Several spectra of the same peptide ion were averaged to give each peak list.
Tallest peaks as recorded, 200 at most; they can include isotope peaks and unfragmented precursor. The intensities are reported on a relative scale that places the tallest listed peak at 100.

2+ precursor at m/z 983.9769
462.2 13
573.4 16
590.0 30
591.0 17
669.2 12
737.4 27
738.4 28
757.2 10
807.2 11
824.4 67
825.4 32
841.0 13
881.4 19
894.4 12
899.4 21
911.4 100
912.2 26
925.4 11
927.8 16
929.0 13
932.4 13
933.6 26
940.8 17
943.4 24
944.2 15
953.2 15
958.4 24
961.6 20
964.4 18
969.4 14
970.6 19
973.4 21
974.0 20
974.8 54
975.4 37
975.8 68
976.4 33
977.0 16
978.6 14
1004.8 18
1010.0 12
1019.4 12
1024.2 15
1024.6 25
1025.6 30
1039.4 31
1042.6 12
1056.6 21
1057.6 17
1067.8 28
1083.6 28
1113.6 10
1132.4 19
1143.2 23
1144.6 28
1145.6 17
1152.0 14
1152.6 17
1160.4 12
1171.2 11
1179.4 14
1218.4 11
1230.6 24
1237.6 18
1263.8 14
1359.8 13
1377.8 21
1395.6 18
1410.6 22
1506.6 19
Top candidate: TAQSAVEQQLSSFQTDAR
Posterior probability: 0.90
Other possibilities: n/a
Chemical formula: C81H131N25O32
Share of listed intensity explained: 37%
Residues the ladder does not order: A2-Q8, T15-R18
Assigned peaks: 462.2 (y4), 669.2 (b7-H2O), 737.4 (y6), 824.4 (y7), 825.4 (y7+i), 894.4 (y8-NH3), 911.4 (y8), 925.4 (b9-H2O), 933.6 (y17^2), 943.4 (b9), 974.8 (prec-H2O^2), 975.8 (prec-NH3^2), 1024.6 (y9), 1056.6 (b10), 1057.6 (b10+i), 1152.6 (y10), 1230.6 (b12), 1377.8 (b13)

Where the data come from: The origin of the sample is Danio rerio. Fragmentation was carried out by CID. Fragment tolerance: 0.5 m/z.